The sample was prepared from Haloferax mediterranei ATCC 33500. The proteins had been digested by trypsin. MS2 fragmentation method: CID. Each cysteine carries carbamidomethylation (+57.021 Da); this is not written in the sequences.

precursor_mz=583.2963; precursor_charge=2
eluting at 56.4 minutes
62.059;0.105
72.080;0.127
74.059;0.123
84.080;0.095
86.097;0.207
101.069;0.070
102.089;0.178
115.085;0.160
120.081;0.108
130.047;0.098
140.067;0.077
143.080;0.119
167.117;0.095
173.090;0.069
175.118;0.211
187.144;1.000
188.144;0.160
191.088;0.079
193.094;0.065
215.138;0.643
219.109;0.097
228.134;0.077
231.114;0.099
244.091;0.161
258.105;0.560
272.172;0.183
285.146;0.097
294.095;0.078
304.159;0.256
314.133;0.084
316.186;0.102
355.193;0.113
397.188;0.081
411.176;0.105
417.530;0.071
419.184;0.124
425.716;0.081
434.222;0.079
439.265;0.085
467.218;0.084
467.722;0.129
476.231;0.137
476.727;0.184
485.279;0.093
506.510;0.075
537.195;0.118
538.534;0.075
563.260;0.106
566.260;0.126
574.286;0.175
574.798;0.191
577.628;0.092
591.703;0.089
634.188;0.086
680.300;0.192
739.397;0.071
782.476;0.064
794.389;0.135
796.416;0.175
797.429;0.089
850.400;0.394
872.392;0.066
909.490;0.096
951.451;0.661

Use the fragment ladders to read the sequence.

The precursor ion (m/z 583.2963, charge 2+) has a neutral mass of 1164.578 Da.

y series, C-terminal residue first, counted from water plus a proton (19.018):
y1 175.118: +156.100 = R
y2 304.159: +129.041 = E
y3 419.184: +115.025 = D
y4 566.260: +147.076 = F
y5 680.300: +114.040 = N
y7 850.400: +170.100 = a gap consistent with A + V, or G + L/I
y8 951.451: +101.051 = T
Difference between MH+ and the last y ion: 214.13 = a gap consistent with L/I + T

With a proton (1.007) as the starting point, the b ladder from the N-terminus reads:
b2 215.138: +214.131 = a gap consistent with L/I + T
b3 316.186: +101.048 = T

The steps fix [214.131]T[170.100]NFDER, where a mass stands for residues that they leave open.

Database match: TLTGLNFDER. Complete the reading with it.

- TL: calculated 214.132, observed 214.131
- GL: calculated 170.106, observed 170.100
Its calculated mass is 1164.578 Da, and the precursor gives 1164.578.

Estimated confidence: 0.99
Fragment assignments: 74.06 -> immonium T | 86.10 -> immonium L/I | 120.08 -> immonium F | 175.12 -> y1 | 187.14 -> a2 | 215.14 -> b2 | 228.13 -> internal LN | 304.16 -> y2 | 316.19 -> b3 | 355.19 -> b4-18 | 397.19 -> y6^2+ | 419.18 -> y3 | 467.22 -> y8-18^2+ | 467.72 -> y8-17^2+ | 476.23 -> y8^2+ | 566.26 -> y4 | 574.29 -> precursor-18^2+ | 680.30 -> y5 | 850.40 -> y7 | 951.45 -> y8